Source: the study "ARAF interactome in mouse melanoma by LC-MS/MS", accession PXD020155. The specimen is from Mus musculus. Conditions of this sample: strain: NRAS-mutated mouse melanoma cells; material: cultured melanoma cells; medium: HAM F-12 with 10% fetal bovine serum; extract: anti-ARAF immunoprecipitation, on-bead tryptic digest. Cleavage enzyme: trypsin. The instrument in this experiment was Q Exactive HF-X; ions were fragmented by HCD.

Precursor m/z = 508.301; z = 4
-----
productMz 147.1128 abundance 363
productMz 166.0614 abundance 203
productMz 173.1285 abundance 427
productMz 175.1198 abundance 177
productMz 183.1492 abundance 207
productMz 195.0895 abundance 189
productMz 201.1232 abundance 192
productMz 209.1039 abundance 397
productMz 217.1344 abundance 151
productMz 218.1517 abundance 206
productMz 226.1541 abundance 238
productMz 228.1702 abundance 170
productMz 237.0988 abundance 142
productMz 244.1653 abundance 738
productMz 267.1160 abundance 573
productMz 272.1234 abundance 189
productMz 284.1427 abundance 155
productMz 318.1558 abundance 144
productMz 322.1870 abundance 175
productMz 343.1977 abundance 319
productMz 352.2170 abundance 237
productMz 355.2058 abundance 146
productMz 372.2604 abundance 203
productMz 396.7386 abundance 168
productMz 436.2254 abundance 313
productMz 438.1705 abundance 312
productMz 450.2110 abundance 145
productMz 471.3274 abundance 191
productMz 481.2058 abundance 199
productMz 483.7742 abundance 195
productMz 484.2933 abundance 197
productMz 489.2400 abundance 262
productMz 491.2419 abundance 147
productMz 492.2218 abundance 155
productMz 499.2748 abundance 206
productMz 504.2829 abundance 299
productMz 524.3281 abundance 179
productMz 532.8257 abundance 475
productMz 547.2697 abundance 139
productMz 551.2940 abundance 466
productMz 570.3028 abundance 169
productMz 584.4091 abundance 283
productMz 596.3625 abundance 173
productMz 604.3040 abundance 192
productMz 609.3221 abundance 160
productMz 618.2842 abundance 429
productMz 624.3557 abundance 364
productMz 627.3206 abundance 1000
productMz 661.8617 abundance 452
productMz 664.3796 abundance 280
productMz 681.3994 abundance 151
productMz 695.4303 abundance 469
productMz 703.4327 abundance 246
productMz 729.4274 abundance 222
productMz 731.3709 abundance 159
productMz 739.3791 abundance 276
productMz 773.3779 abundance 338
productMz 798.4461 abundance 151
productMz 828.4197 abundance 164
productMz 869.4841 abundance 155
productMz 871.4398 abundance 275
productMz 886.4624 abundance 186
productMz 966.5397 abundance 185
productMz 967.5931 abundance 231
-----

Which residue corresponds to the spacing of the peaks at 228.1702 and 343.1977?
The gap is 115.0275, which matches aspartate (D), residue mass 115.0269.

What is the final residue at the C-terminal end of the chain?
Lysine, symbol K.

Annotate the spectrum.
y1 +K = 147.1128; y2 +P = 244.1653; y3 +K = 372.2604; y4 +V = 471.3274; y5 +L = 584.4091; y9 = 967.5931; y10++ +P = 532.8257; b2 +VK = 228.1702; b3 +D = 343.1977; b9 = 966.5397; b9++ = 483.7742; b10+++ +P = 355.2058; y2-H2O = 226.1541; int. PPKGMI = 624.3557

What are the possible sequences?
VKDPPKGMIPPGTQLVKPK, 0.99

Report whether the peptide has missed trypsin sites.
The count is 2, after K2 and K6.

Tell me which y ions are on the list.
y1, y2, y3, y4, y5, y9 and y10.

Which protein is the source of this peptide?
E3 ubiquitin-protein ligase MYCBP2 (Mycbp2, Q7TPH6), residues 2437 to 2455.